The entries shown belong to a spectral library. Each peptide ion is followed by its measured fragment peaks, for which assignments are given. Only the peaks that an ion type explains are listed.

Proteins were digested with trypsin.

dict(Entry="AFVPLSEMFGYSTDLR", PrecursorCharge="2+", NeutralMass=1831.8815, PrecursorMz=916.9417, mz=[318.1755, 415.2264, 504.2797, 528.3102, 591.3056, 615.3474, 705.3237, 726.3809, 744.3918, 749.8511, 754.3684, 811.3927, 847.4333, 875.4347, 958.4598, 1089.4998, 1218.5531, 1515.7056, 1614.7710, 1832.8870], y=[0.058, 0.023, 0.012, 0.016, 0.059, 0.032, 0.030, 0.012, 0.018, 0.010, 0.032, 0.052, 0.020, 0.023, 0.059, 0.031, 0.018, 1.000, 0.187, 0.079], ion=["b3+", "b4+", "y4+", "b5+", "y5+", "b6+", "int PLSEMF", "b7-H2O+", "b7+", "y13-NH3++", "y6+", "y7+", "a8+", "b8+", "y8+", "y9+", "y10+", "y13+", "y14+", "precursor+"])
Confidence: near certain, 99%

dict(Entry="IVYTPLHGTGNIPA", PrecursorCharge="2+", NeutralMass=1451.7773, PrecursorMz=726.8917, mz=[213.1581, 477.2695, 568.2927, 577.2983, 824.4607, 881.4809, 959.5026, 1077.5702, 1153.6005, 1238.6853, 1266.6837], y=[0.210, 0.509, 0.167, 0.568, 0.414, 0.321, 0.191, 0.216, 1.000, 0.710, 0.411], ion=["b2+", "b4+", "b11-H2O++", "b11++", "b7+", "b8+", "y10-NH3+", "y11+", "b11+", "a12+", "b12+"])
Confidence: near certain, 99%

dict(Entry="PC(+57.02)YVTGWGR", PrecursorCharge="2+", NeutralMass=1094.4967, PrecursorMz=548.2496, mz=[230.0943, 393.1544, 421.1512, 423.1684, 475.2349, 490.7177, 492.2230, 520.2195, 539.2482, 559.2635, 576.2833, 621.2637, 675.3536, 838.4174, 998.4454, 1095.4950], y=[0.039, 0.035, 0.197, 0.013, 0.149, 0.017, 0.049, 0.073, 0.012, 0.015, 0.309, 0.015, 0.238, 0.502, 0.284, 1.000], ion=["a2+", "a3+", "b3+", "int C(+57.02)YV", "y4+", "y8-H2O++", "a4+", "b4+", "precursor-H2O++", "y5-NH3+", "y5+", "b5+", "y6+", "y7+", "y8+", "precursor+"])
Confidence: near certain, 99%

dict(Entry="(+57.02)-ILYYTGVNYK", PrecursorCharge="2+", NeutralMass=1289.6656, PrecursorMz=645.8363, mz=[256.1953, 284.1928, 310.1714, 407.1818, 421.2061, 424.2164, 447.2543, 523.2839, 563.2742, 580.3049, 610.3256, 664.3430, 681.3537, 693.3528, 827.3867, 844.4102, 1007.4820, 1120.5721], y=[0.381, 0.197, 0.182, 0.083, 0.069, 0.099, 0.187, 0.095, 0.027, 0.123, 0.038, 0.059, 0.317, 0.034, 0.108, 0.530, 1.000, 0.041], ion=["a2+", "b2+", "y2+", "y3-NH3+", "int YTGV", "y3+", "b3+", "y4+", "y5-NH3+", "y5+", "b4+", "y6-NH3+", "y6+", "b5-H2O+", "y7-NH3+", "y7+", "y8+", "y9+"])
Confidence: very likely, 85%